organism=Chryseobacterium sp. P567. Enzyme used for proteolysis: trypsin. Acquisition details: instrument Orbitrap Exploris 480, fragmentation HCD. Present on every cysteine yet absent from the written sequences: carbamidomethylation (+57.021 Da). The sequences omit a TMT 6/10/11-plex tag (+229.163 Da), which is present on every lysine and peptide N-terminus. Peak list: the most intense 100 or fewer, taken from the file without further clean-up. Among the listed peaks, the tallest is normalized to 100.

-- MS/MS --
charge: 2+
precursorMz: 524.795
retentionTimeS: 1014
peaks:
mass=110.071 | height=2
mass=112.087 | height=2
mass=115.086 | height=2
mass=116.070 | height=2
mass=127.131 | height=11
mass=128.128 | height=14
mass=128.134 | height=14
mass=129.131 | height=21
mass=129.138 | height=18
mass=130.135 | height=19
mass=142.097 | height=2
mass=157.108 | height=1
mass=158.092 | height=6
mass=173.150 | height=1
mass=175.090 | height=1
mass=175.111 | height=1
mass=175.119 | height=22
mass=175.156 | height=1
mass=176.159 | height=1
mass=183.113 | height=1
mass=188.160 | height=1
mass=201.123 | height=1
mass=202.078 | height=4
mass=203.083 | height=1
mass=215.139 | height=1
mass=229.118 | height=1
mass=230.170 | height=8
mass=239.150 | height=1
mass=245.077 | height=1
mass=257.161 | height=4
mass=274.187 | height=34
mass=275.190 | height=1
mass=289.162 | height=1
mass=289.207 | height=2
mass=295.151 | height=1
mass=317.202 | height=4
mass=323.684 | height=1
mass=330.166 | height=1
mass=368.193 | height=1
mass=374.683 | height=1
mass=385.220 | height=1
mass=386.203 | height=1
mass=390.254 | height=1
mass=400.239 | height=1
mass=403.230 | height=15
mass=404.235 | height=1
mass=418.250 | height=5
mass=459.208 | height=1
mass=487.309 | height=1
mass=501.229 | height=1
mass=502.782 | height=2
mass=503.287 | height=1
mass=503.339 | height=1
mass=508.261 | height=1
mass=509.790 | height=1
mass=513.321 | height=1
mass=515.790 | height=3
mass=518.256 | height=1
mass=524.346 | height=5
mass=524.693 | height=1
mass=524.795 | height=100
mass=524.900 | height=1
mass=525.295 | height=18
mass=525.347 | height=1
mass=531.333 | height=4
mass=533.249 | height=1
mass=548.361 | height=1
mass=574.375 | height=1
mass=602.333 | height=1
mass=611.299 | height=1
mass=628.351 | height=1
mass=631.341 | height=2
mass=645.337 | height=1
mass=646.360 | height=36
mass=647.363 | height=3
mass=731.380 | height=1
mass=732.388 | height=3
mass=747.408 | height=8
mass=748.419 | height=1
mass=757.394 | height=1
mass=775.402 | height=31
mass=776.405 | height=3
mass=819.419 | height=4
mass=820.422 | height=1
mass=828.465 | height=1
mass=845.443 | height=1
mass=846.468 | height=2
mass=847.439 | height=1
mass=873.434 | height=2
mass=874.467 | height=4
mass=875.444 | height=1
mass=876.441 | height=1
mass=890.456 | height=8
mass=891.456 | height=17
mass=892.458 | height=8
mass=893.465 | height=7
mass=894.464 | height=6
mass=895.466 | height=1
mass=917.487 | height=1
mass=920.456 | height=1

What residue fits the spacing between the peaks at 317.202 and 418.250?
Difference 101.048, in line with threonine (T) (residue mass 101.048).

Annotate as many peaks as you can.
524.795  precursor++
646.360  b4
274.187  y2
775.402  b5
175.119  y1
129.131  tag reporter
130.135  tag reporter
129.138  tag reporter
525.295  precursor++ isotope
403.230  y3
128.134  tag reporter
128.128  tag reporter
127.131  tag reporter
230.170  tag ion
747.408  a5
158.092  y1-NH3
418.250  b2
531.333  b3
874.467  b6
257.161  y2-NH3
317.202  b1
515.790  precursor-H2O++
732.388  y6
776.405  b5 isotope
647.363  b4 isotope
112.087  immonium R-NH3
289.207  a1
631.341  y5
385.220  y3-H2O
245.077  internal DE
503.339  a3
518.256  y4
275.190  y2 isotope
757.394  b5-H2O
201.123  internal LD-CO
390.254  a2
404.235  y3 isotope
501.229  y4-NH3
628.351  b4-H2O
229.118  internal LD
215.139  internal TL
157.108  y1-H2O
330.166  internal TLD
400.239  b2-H2O
386.203  y3-NH3
513.321  b3-H2O
459.208  internal TLDE

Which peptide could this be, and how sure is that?
STLDEVR
How sure: 99%

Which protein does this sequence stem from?
GTPase HflX (hflX, A0AAD0YY08, Chryseobacterium indologenes), residues 270 to 276; number of other genes with the same peptide: 1.

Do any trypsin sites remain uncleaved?
Zero missed sites.

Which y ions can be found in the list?
y1, y2, y3, y4, y5 and y6.